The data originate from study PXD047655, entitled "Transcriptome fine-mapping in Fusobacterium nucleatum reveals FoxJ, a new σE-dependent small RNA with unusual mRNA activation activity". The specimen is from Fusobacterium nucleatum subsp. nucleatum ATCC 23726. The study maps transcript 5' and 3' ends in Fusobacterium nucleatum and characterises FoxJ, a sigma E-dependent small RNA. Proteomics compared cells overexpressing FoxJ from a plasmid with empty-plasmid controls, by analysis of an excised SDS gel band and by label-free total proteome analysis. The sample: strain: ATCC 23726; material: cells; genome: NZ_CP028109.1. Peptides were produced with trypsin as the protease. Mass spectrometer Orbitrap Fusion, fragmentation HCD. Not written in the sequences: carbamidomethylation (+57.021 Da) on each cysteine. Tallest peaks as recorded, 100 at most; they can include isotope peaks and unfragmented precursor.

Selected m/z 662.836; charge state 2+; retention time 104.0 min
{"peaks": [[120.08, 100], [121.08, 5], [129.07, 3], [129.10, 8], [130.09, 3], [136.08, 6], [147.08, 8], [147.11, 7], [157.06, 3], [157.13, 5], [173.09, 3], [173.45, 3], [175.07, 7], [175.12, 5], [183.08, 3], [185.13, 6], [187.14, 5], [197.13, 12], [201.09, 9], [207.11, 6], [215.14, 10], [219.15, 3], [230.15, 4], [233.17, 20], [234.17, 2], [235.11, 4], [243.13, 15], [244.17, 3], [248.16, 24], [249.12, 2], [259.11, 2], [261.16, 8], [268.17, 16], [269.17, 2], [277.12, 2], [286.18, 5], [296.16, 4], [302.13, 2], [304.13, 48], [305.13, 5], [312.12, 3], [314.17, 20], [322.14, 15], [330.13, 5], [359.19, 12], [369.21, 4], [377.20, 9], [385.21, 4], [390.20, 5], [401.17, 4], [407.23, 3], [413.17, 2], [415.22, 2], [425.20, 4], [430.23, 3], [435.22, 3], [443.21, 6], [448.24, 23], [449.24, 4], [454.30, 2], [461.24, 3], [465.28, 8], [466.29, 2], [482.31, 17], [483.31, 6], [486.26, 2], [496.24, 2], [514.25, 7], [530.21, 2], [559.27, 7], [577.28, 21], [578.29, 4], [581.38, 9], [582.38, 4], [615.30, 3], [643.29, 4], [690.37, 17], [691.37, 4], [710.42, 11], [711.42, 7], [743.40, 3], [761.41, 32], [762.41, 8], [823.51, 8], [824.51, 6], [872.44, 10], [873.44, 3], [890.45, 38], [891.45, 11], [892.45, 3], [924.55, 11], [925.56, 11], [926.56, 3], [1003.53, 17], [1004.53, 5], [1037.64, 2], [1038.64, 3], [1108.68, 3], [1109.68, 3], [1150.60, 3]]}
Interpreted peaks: 120.08 = imm. F, 121.08 = imm. F M+1, 129.10 = y_1-H2O, 130.09 = y_1-NH3, 147.08 = a_2, 147.11 = y_1, 157.06 = b_2-H2O, 157.13 = int(AI-CO), 173.09 = int(EA-CO), 175.07 = b_2, 183.08 = int(EA-H2O), 185.13 = int(AI), 201.09 = int(EA), 207.11 = int(SF-CO), 230.15 = y_2-H2O, 233.17 = int(FL-CO), 234.17 = int(FL-CO) M+1, 235.11 = int(SF), 243.13 = int(LE), 248.16 = y_2, 261.16 = int(FL), 296.16 = int(LEA-H2O), 302.13 = int(AET), 304.13 = b_3-H2O, 305.13 = b_3-H2O M+1, 312.12 = int(EAE-H2O), 314.17 = int(LEA), 322.14 = b_3, 330.13 = int(EAE), 359.19 = y_3-H2O, 377.20 = y_3, 385.21 = int(AIEA), 390.20 = int(FLE), 407.23 = a_4, 430.23 = y_4-H2O, 435.22 = b_4, 443.21 = int(EAIE), 448.24 = y_4, 449.24 = y_4 M+1, 461.24 = int(FLEA), 559.27 = y_5-H2O, 577.28 = y_5, 578.29 = y_5 M+1, 690.37 = y_6, 691.37 = y_6 M+1, 743.40 = y_7-H2O, 761.41 = y_7, 762.41 = y_7 M+1, 872.44 = y_8-H2O, 873.44 = y_8-H2O M+1, 890.45 = y_8, 891.45 = y_8 M+1, 892.45 = y_8 M+2, 1003.53 = y_9, 1004.53 = y_9 M+1, 1150.60 = y_10
Putative peptide: SSFLEAIEAETK
Certainty: confident, 99%
Mods: none | Elemental formula: C58H93N13O22 | Share of listed intensity explained: 72% | Backbone bonds with an ion: 10 of 11 | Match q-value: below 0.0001
Further peaks fit a co-eluting peptide: LTALTIEVPPLR, charge 2, m/z 661.91; its peaks: 175.12 = y_1, 215.14 = b_2, 286.18 = b_3, 482.31 = y_4, 581.38 = y_5, 710.42 = y_6, 823.51 = y_7, 924.55 = y_8, 1037.64 = y_9, 1108.68 = y_10